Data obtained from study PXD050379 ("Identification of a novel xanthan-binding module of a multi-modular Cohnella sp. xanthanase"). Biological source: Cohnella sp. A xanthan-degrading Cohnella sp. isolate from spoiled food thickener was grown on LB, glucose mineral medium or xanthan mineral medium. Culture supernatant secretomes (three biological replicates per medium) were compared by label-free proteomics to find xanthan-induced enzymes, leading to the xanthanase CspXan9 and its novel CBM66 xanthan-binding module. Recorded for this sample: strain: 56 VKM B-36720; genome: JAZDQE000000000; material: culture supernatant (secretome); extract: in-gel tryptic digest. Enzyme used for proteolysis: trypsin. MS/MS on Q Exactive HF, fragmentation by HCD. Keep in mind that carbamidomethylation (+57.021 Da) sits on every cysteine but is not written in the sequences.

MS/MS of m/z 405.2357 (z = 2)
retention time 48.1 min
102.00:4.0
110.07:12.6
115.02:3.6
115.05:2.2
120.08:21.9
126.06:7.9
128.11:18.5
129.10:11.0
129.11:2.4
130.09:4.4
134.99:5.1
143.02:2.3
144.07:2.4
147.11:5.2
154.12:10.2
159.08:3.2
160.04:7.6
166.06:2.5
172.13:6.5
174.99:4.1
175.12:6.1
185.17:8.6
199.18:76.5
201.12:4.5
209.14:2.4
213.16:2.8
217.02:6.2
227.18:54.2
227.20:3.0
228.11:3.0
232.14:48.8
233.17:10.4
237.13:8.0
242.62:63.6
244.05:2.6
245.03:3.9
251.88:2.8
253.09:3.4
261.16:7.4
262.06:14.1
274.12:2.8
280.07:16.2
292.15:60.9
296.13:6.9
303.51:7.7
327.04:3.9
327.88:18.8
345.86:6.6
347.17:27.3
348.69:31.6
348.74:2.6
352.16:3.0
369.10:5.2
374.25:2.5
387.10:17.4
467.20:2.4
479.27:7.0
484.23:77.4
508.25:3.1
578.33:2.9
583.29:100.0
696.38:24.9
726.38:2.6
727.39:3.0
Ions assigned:
110.07	immonium H
129.11	immonium R
175.12	y1
185.17	int(LV-CO)
199.18	a2
209.14	int(VH-CO)
213.16	int(LV)
227.18	b2
232.14	y2
237.13	int(VH)
242.62	y4^2+
253.09	int(HD)
292.15	y5^2+
347.17	y3
348.69	y6^2+
352.16	int(VHD)
467.20	y4-NH3
484.23	y4
578.33	b5
583.29	y5
696.38	y6
Proposed peptides:
1. LLVHDGR (95%)
Mods: none
Chemical formula: C35H60N12O10
Mass error: +1.6 ppm
Cleavages seen: 6 of 6
Order taken from the database: none